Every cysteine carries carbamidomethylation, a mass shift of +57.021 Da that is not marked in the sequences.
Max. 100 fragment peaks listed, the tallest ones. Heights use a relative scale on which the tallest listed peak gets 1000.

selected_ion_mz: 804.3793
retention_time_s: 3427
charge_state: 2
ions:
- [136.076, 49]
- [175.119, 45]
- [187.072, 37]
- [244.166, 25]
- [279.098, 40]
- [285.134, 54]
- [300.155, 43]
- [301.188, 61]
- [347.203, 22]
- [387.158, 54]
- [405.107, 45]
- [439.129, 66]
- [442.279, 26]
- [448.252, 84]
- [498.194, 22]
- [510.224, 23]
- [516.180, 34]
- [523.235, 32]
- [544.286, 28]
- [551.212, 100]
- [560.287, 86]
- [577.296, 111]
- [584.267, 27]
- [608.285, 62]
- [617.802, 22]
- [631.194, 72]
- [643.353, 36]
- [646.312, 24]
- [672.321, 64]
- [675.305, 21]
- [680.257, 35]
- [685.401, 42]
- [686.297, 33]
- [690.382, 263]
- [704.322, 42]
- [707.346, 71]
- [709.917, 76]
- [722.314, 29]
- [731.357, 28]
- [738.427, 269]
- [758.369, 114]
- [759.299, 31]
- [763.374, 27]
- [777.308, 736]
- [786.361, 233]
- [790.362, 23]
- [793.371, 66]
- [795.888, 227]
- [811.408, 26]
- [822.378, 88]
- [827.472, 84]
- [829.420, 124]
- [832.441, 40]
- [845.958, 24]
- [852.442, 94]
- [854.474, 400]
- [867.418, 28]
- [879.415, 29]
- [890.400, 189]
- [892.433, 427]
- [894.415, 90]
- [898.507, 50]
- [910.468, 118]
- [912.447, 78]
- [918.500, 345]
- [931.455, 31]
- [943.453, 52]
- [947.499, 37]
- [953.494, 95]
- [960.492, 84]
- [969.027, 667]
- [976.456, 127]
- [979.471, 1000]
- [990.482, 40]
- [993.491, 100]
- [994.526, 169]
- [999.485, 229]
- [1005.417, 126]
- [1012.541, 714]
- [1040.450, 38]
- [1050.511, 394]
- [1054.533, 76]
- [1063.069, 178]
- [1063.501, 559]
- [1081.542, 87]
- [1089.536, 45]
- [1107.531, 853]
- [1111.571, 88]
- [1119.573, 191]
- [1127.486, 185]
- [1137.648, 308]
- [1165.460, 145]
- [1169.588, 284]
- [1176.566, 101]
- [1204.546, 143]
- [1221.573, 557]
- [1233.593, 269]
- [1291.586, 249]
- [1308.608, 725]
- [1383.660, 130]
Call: DALSNGASSDIETATR (99%)
Monoisotopic mass: 1606.7435 Da
Mass error: +0.4 ppm
Bonds covered: 12 of 15
Protein match: Cell division protein, putative (BN1205_074980, A0A0F7UWQ2)
Protein positions: 801-816
Organism: Toxoplasma gondii
Observed mass: 1606.744 Da
Order not fixed by the main ion series: D1-A2, S9-D10, A14-T15
Fragment matches: y_1 (175.119) | b_2 (187.072) | b_3 (300.155) | y_3 (347.203) | y_4 (448.252) | y_5 (577.296) | y_6 (690.382) | y_8 (892.433) | y_9 (979.471) | y_10 (1050.511) | y_11 (1107.531) | y_12-NH3 (1204.546) | y_12 (1221.573) | y_13-NH3 (1291.586) | y_13 (1308.608)

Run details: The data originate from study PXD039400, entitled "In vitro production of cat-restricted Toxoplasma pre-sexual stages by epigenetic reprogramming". The study's record names Homo sapiens and Toxoplasma gondii RH. Sample details: strain: RH AP2XII-1 mAID / AP2XI-2 mAID; material: infected human foreskin fibroblast cells; genotype: AP2XII-1 and AP2XI-2 conditional double knockdown (auxin-inducible degron); treatment: indole-3-acetic acid (AP2 depletion); time: 48 h; medium: DMEM with 10% fetal bovine serum. Peptides were produced with trypsin as the protease. Spectra were acquired on Q Exactive HF.